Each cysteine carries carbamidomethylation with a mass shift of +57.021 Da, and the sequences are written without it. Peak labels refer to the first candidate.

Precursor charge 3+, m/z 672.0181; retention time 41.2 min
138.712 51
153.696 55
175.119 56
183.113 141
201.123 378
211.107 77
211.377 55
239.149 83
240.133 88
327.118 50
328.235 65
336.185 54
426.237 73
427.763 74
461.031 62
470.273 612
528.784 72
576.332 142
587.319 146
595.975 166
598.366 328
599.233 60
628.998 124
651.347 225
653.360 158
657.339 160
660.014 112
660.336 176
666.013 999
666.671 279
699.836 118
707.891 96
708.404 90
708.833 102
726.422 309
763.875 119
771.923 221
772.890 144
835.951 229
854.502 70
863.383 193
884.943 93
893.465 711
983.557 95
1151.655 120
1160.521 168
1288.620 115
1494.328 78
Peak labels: -
Sequences that fit: unknown
Neutral mass: 2013.032 Da

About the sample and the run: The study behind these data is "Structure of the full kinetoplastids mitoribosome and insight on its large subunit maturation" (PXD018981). The study's record names Leishmania tarentolae and Trypanosoma cruzi cruzi. Proteolysis was carried out with trypsin. Data were collected on Q Exactive.